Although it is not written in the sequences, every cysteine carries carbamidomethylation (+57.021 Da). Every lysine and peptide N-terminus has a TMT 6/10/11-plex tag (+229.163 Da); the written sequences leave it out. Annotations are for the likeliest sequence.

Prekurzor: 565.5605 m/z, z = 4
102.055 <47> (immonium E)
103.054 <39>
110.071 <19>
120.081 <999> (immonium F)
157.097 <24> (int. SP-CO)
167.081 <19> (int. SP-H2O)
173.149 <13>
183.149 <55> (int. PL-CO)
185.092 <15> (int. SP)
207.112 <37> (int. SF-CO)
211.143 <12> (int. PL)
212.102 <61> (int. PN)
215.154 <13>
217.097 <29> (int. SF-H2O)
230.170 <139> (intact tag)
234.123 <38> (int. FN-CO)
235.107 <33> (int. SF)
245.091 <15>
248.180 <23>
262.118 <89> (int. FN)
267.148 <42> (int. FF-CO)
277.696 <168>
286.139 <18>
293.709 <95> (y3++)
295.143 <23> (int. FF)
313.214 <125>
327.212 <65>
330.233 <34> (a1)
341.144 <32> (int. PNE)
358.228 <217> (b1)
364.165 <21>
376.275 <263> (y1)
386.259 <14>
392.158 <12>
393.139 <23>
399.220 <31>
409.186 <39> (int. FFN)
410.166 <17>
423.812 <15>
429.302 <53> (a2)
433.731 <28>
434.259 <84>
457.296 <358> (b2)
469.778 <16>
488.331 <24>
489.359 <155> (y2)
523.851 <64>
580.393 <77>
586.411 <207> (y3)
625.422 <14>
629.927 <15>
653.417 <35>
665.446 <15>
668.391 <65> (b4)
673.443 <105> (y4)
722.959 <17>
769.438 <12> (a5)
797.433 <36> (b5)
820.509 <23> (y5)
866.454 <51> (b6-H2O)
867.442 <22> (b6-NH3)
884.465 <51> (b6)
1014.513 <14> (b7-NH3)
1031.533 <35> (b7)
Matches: {"QVPNESFFNFFSPLK": "very strong, 99%"}
Calculated mass: 2258.2141 Da | Explained intensity: 78% | Bond coverage: 11 of 14 | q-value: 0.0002 | Source protein: Nucleosome assembly protein 1-like 4 (Nap1l4, Q78ZA7) | Position in protein: 283-297 | Organism: Mus musculus | Measured neutral mass: 2258.213 Da

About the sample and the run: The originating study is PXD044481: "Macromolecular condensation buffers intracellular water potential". Species of origin: Mus musculus. Sample conditions: material: primary lung fibroblasts; tmt channels: control, hypoosmotic, hyperosmotic, low temperature, high temperature (duplicates) mixed in one run. The digesting enzyme was trypsin. Precursors were fragmented using HCD; instrument: Q Exactive.